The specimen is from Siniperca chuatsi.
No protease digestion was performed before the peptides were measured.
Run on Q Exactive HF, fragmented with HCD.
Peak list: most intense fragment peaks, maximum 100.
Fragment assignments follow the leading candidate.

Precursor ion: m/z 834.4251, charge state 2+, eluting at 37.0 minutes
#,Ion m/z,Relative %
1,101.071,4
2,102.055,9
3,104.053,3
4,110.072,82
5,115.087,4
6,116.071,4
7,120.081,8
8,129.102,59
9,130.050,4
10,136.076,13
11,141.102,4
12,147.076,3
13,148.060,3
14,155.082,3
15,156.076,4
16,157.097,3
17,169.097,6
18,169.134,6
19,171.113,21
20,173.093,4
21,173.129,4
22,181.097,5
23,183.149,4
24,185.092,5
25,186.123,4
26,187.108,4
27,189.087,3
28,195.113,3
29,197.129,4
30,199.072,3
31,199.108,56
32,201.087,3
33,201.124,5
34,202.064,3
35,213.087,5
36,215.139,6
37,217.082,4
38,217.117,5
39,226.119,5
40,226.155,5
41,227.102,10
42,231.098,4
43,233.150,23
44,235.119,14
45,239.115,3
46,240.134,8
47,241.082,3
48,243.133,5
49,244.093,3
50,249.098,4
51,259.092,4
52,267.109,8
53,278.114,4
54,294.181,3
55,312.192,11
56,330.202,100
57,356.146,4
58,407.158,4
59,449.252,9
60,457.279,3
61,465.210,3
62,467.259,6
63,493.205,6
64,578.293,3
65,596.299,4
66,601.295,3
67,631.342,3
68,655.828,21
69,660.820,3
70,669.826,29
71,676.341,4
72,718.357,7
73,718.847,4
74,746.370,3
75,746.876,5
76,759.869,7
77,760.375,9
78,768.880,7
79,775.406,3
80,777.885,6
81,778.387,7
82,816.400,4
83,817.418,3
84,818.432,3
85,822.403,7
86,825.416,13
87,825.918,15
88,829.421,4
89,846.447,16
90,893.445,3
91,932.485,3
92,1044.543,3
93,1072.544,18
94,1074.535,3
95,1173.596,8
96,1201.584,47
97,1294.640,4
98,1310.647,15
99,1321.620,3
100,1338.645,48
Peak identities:
imm E	102.055
imm H	110.072
imm Y	136.076
internal-AP-CO	141.102
internal-AP	169.097
internal-VA	171.113
internal-PT-H2O	181.097
internal-PT	199.108
y2-H2O	215.139
internal-PE	227.102
internal-EE-CO	231.098
y2	233.150
internal-HP	235.119
internal-EH-CO	239.115
internal-EE-H2O	241.082
internal-EL	243.133
internal-NE	244.093
internal-EH-H2O	249.098
internal-EE	259.092
internal-EH	267.109
b2	278.114
y3-H2O	312.192
y3	330.202
internal-PEE	356.146
b3	407.158
y4-H2O	449.252
internal-EHPT	465.210
y4	467.259
internal-PEEH	493.205
y5-H2O	578.293
y5	596.299
b10^2	601.295
y11^2	631.342
b11-H2O^2	660.820
b11^2	669.826
b5	676.341
b12^2	718.357
b13-H2O^2	759.869
b13-H2O^2 iso1	760.375
b13^2	768.880
b6	775.406
y7	822.403
prec-H2O^2	825.416
prec-NH3^2	825.918
b7-NH3	829.421
b7	846.447
y8	893.445
a9	1044.543
b9	1072.544
a10	1173.596
b10	1201.584
a11	1310.647
b11-NH3	1321.620
b11	1338.645
Leading candidate: YNELRVAPEEHPTL
P(correct): 0.99
Monoisotopic mass: 1666.8315 Da; Precursor mass error: +2.5 ppm; Cleavages seen: 10 of 13; Observed mass: 1666.836 Da